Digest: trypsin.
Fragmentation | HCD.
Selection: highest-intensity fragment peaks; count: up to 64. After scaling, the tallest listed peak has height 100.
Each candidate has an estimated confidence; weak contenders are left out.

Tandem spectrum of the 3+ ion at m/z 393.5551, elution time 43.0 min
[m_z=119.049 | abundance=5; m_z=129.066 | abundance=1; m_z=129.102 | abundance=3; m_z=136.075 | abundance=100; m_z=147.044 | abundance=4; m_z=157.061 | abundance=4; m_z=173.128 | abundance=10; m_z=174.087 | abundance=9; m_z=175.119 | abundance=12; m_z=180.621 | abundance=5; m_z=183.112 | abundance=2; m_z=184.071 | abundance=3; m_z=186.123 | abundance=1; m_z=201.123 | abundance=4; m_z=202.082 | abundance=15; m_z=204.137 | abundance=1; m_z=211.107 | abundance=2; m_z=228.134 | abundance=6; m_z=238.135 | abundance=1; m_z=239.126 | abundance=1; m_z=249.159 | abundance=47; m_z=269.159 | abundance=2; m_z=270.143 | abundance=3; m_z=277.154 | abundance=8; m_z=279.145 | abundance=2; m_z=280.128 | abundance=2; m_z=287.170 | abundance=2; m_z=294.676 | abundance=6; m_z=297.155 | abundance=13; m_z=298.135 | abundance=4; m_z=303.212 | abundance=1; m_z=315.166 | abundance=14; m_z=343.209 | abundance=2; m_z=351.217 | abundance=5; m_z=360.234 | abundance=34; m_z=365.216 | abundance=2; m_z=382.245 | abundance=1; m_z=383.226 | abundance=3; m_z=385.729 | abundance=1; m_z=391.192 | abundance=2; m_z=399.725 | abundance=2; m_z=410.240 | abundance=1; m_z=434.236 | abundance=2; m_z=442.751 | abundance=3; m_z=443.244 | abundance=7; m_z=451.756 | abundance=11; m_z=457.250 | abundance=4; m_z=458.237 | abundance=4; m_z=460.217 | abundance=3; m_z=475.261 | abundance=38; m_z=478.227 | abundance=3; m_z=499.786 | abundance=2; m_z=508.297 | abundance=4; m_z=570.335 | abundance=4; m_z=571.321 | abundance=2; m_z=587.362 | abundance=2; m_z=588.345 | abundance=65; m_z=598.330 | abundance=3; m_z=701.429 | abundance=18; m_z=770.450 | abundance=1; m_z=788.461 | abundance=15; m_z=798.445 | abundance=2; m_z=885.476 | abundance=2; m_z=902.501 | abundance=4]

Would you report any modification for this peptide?
Yes, namely deamidation on N7.

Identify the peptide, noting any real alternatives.
YLNSILN[Deamidated]GKR (0.99)

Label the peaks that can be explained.
| m/z | ion |
|---|---|
| 136.075 | imm(Y) |
| 588.345 | y5+ |
| 249.159 | a2+ |
| 475.261 | y4+ |
| 360.234 | y3+ |
| 701.429 | y6+ |
| 788.461 | y7+ |
| 202.082 | internal-NS |
| 315.166 | internal-LNS |
| 297.155 | internal-LNS-H2O |
| 175.119 | y1+ |
| 451.756 | y8++ |
| 173.128 | internal-SI-CO |
| 174.087 | internal-NS-CO |
| 277.154 | b2+ |
| 443.244 | y8-NH3++ |
| 228.134 | internal-LN |
| 294.676 | y5++ |
| 180.621 | y3++ |
| 351.217 | y6++ |
| 508.297 | y9++ |
| 902.501 | y8+ |
| 457.250 | y4-H2O+ |
| 201.123 | internal-SI |
| 458.237 | y4-NH3+ |
| 442.751 | y8-H2O++ |
| 460.217 | b4-H2O+ |
| 184.071 | internal-NS-H2O |
| 478.227 | b4+ |
| 183.112 | internal-SI-H2O |
| 571.321 | y5-NH3+ |
| 391.192 | b3+ |
| 499.786 | y9-NH3++ |
| 343.209 | y3-NH3+ |
| 885.476 | y8-NH3+ |
| 186.123 | internal-GK |
| 385.729 | y7-H2O++ |
| 238.135 | y4++ |
| 303.212 | y2+ |
| 770.450 | y7-H2O+ |